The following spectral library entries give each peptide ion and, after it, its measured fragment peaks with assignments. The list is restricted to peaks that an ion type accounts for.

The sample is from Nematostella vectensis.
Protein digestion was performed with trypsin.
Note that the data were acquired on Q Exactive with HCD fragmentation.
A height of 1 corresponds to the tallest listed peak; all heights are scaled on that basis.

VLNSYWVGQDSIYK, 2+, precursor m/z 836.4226
129.102 / 0.20 = y1-H2O | 130.086 / 0.05 = y1-NH3 | 136.076 / 0.35 = Imm-Y | 147.113 / 0.11 = y1 | 159.091 / 0.23 = Imm-W
185.165 / 0.69 = a2 | 202.082 / 0.23 = int(NS) | 213.160 / 0.46 = b2 | 228.134 / 0.14 = int(LN) | 251.103 / 0.03 = int(SY)
286.156 / 0.03 = int(WV) | 292.164 / 0.03 = y2-H2O | 297.155 / 0.10 = int(LNS-H2O) | 301.115 / 0.04 = int(GQD) | 310.176 / 0.30 = y2
315.166 / 0.10 = int(LNS) | 327.201 / 0.14 = b3 | 347.134 / 0.12 = int(NSY-H2O) | 350.149 / 0.05 = int(YW) | 365.146 / 0.20 = int(NSY)
396.225 / 0.12 = b4-H2O | 414.234 / 0.12 = b4 | 423.264 / 0.03 = y3 | 437.183 / 0.05 = int(SYW) | 510.293 / 0.24 = y4
536.252 / 0.04 = int(SYWV) | 551.222 / 0.09 = int(NSYW) | 625.319 / 0.11 = y5 | 746.356 / 0.05 = b6-NH3 | 753.376 / 0.04 = y6
763.370 / 0.04 = b6 | 810.398 / 1.00 = y7 | 845.419 / 0.04 = b7-NH3 | 909.470 / 0.64 = y8 | 1095.547 / 0.71 = y9
1258.615 / 0.23 = y10 | 1345.655 / 0.19 = y11 | 1442.670 / 0.04 = y12-NH3 | 1459.694 / 0.15 = y12 | 1460.693 / 0.20 = y12 13C
Confidence: 99%

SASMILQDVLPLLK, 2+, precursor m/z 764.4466
129.102 / 0.19 = y1-H2O | 130.086 / 0.08 = y1-NH3 | 131.082 / 0.09 = a2 | 141.065 / 0.03 = b2-H2O | 147.113 / 0.13 = y1
159.077 / 0.16 = b2 | 183.149 / 0.13 = int(LP-CO) | 187.108 / 0.03 = int(DV-CO) | 191.083 / 0.16 = int(SM-CO) | 211.144 / 0.16 = int(LP)
215.103 / 0.03 = int(DV) | 217.138 / 0.08 = int(MI-CO) | 219.080 / 0.17 = int(SM) | 228.099 / 0.27 = b3-H2O | 242.149 / 0.04 = int(LQ)
244.092 / 0.04 = int(QD) | 245.131 / 0.04 = int(MI) | 246.108 / 0.50 = b3 | 260.197 / 0.16 = y2 | 324.228 / 0.12 = int(LPL)
332.164 / 0.11 = int(SMI) | 349.154 / 0.08 = a4 | 359.138 / 0.36 = b4-H2O | 377.149 / 0.25 = b4 | 456.244 / 0.09 = int(LQDV)
462.237 / 0.09 = a5 | 470.334 / 1.00 = y4 | 472.224 / 0.14 = b5-H2O | 490.233 / 0.15 = b5 | 583.419 / 0.18 = y5
682.486 / 0.13 = y6 | 797.517 / 0.25 = y7 | 908.540 / 0.11 = y8-NH3 | 925.572 / 0.31 = y8 | 1038.657 / 0.54 = y9
1151.735 / 0.22 = y10
Confidence: 99%

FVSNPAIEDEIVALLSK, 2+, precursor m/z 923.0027
129.102 / 0.16 = y1-H2O | 141.102 / 0.09 = int(PA-CO) | 147.112 / 0.10 = y1 | 169.097 / 0.24 = int(PA) | 174.087 / 0.09 = int(SN-CO)
187.108 / 0.04 = int(VS) | 202.082 / 0.17 = int(SN) | 219.149 / 1.00 = a2 | 234.145 / 0.23 = y2 | 247.144 / 0.67 = b2
282.181 / 0.13 = int(PAI) | 283.139 / 0.11 = int(NPA) | 299.137 / 0.09 = int(SNP) | 301.151 / 0.03 = int(VSN) | 316.165 / 0.13 = b3-H2O
334.175 / 0.13 = b3 | 347.227 / 0.23 = y3 | 370.171 / 0.17 = int(SNPA) | 411.223 / 0.08 = int(PAIE) | 430.208 / 0.21 = b4-H2O
431.193 / 0.09 = b4-NH3 | 448.218 / 0.11 = b4 | 460.313 / 0.19 = y4 | 526.253 / 0.04 = int(PAIED) | 528.245 / 0.18 = b5-NH3
531.350 / 0.25 = y5 | 598.296 / 0.03 = b6-H2O | 599.280 / 0.18 = b6-NH3 | 616.310 / 0.04 = b6 | 630.420 / 0.24 = y6
655.295 / 0.09 = int(PAIEDE) | 690.392 / 0.05 = y13-H2O++ | 699.397 / 0.78 = y13++ | 712.371 / 0.09 = b7-NH3 | 743.503 / 0.08 = y7
872.535 / 0.19 = y8 | 987.570 / 0.25 = y9 | 1098.603 / 0.08 = y10-H2O | 1116.615 / 0.75 = y10 | 1229.702 / 0.44 = y11
1300.746 / 0.19 = y12 | 1397.787 / 0.88 = y13 | 1598.878 / 0.17 = y15
Confidence: 99%

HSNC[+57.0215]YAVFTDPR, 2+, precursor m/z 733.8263
110.071 / 0.17 = Imm-H | 120.081 / 0.03 = Imm-F | 136.076 / 0.02 = Imm-Y | 175.119 / 0.11 = y1 | 225.098 / 0.09 = b2
254.161 / 0.02 = y2-H2O | 255.145 / 0.04 = y2-NH3 | 272.171 / 1.00 = y2 | 339.140 / 0.01 = b3 | 499.170 / 0.02 = b4
662.236 / 0.02 = b5 | 724.824 / 0.02 = precursor-H2O++ | 804.341 / 0.02 = a7 | 805.418 / 0.02 = y7 | 832.341 / 0.05 = b7
979.409 / 0.02 = b8 | 1177.478 / 0.04 = b10-H2O | 1195.488 / 0.10 = b10 | 1242.557 / 0.02 = y10
Confidence: 99%

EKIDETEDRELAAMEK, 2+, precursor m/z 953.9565
147.113 / 0.38 = y1 | 240.134 / 0.98 = b2-H2O | 258.145 / 0.74 = b2 | 276.155 / 0.38 = y2 | 353.216 / 0.07 = b3-H2O
371.228 / 0.30 = b3 | 407.195 / 0.52 = y3 | 468.245 / 0.06 = b4-H2O | 478.234 / 0.36 = y4 | 486.255 / 0.17 = b4
549.270 / 0.26 = y5 | 597.296 / 0.06 = b5-H2O | 679.819 / 0.06 = b11++ | 711.326 / 0.10 = y12++ | 711.829 / 0.10 = y12++ 13C
715.348 / 0.10 = b12++ | 741.855 / 0.16 = b13-H2O++ | 742.358 / 0.17 = b13-NH3++ | 750.862 / 0.25 = b13++ | 768.846 / 0.06 = y13++
769.347 / 0.10 = y13++ 13C | 816.386 / 0.20 = b14++ | 825.385 / 0.17 = y14++ | 825.887 / 0.24 = y14++ 13C | 871.898 / 0.06 = b15-H2O++
872.402 / 0.09 = b15-NH3++ | 880.906 / 0.22 = b15++ | 881.407 / 0.27 = b15++ 13C | 889.425 / 0.09 = y15++ | 889.922 / 0.15 = y15++ 13C
944.950 / 1.00 = precursor-H2O++ | 947.492 / 0.29 = y8 | 1191.562 / 0.06 = y10 | 1245.550 / 0.08 = b10 | 1275.582 / 0.07 = y11-NH3
1292.613 / 0.17 = y11 | 1358.637 / 0.08 = b11 | 1421.660 / 0.23 = y12 | 1429.684 / 0.10 = b12 | 1472.725 / 0.06 = a13
1482.705 / 0.06 = b13-H2O | 1500.713 / 0.28 = b13 | 1536.676 / 0.40 = y13 | 1631.764 / 0.30 = b14 | 1649.772 / 0.10 = y14
1650.774 / 0.16 = y14 13C | 1760.797 / 0.09 = b15
Confidence: 99%